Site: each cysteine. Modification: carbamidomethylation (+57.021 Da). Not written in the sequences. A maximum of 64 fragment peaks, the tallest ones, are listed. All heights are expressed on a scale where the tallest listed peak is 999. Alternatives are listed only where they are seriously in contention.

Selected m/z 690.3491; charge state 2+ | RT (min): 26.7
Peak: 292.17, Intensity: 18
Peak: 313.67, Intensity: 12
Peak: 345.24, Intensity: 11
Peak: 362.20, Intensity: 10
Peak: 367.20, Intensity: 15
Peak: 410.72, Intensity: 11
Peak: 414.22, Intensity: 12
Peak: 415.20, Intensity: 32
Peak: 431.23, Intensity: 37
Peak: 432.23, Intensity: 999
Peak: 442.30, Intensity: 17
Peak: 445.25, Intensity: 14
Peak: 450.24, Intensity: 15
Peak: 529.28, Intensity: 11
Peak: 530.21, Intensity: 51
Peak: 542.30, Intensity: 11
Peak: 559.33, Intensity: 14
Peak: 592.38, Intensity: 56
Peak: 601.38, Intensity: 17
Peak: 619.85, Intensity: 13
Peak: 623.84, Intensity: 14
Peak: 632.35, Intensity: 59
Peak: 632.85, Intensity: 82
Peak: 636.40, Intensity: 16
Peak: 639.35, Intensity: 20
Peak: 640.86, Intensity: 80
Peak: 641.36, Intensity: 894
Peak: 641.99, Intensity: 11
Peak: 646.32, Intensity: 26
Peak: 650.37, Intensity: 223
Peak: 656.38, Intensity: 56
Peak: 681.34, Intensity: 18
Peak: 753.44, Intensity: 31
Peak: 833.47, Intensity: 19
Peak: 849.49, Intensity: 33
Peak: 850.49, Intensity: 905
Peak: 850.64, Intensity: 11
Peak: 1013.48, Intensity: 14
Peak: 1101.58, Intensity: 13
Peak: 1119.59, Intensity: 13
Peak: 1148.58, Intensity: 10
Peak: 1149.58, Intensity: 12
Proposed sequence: R[Label:13C(6)]EGT[Phospho]PPPPPPSR[Label:13C(6)]
Posterior probability: 99%
Error: +2.8 ppm | Matched intensity: 79% | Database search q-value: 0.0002 | Protein: Nuclear receptor corepressor 2 (NCOR2, Q9Y618) | Protein positions: 1380-1391 | Measured neutral mass: 1378.684 Da | Residues whose order the peaks leave open: R1-E2, G3-T4, P8-R12
Annotation:
Peak: 292.17, Intensity: 18 "b2"
Peak: 313.67, Intensity: 12 "b6-H3PO4++"
Peak: 345.24, Intensity: 11 "unknown"
Peak: 362.20, Intensity: 10 "b7-H3PO4++"
Peak: 367.20, Intensity: 15 "unknown"
Peak: 410.72, Intensity: 11 "b8-H3PO4++"
Peak: 414.22, Intensity: 12 "unknown"
Peak: 415.20, Intensity: 32 "unknown"
Peak: 431.23, Intensity: 37 "unknown"
Peak: 432.23, Intensity: 999 "b4-H3PO4"
Peak: 442.30, Intensity: 17 "unknown"
Peak: 445.25, Intensity: 14 "y4-NH3"
Peak: 450.24, Intensity: 15 "unknown"
Peak: 529.28, Intensity: 11 "b5-H3PO4"
Peak: 530.21, Intensity: 51 "b4"
Peak: 542.30, Intensity: 11 "y5-NH3"
Peak: 559.33, Intensity: 14 "y5"
Peak: 592.38, Intensity: 56 "unknown"
Peak: 601.38, Intensity: 17 "unknown"
Peak: 619.85, Intensity: 13 "unknown"
Peak: 623.84, Intensity: 14 "unknown"
Peak: 632.35, Intensity: 59 "unknown"
Peak: 632.85, Intensity: 82 "unknown"
Peak: 636.40, Intensity: 16 "unknown"
Peak: 639.35, Intensity: 20 "y6-NH3"
Peak: 640.86, Intensity: 80 "unknown"
Peak: 641.36, Intensity: 894 "prec-H3PO4++"
Peak: 641.99, Intensity: 11 "unknown"
Peak: 646.32, Intensity: 26 "unknown"
Peak: 650.37, Intensity: 223 "unknown"
Peak: 656.38, Intensity: 56 "y6"
Peak: 681.34, Intensity: 18 "prec-H2O++"
Peak: 753.44, Intensity: 31 "y7"
Peak: 833.47, Intensity: 19 "y8-NH3"
Peak: 849.49, Intensity: 33 "unknown"
Peak: 850.49, Intensity: 905 "y8"
Peak: 850.64, Intensity: 11 "unknown"
Peak: 1013.48, Intensity: 14 "unknown"
Peak: 1101.58, Intensity: 13 "b11-H3PO4"
Peak: 1119.59, Intensity: 13 "y11-H3PO4"
Peak: 1148.58, Intensity: 10 "unknown"
Peak: 1149.58, Intensity: 12 "unknown"

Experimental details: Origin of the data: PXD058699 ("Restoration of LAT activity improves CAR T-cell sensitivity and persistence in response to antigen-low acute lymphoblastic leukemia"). The analysed material came from Homo sapiens. Conditions of this sample: strain: Jurkat (CD22BBz CAR clone) co-incubated with NALM6; material: cells; time: 15 min co-incubation; extract: phosphopeptides (TiO2 and Fe-NTA enrichment); fraction: high pH fraction 11. Proteins were subjected to digestion with trypsin. The mass spectrometer used was Q Exactive HF-X, with HCD as the fragmentation method.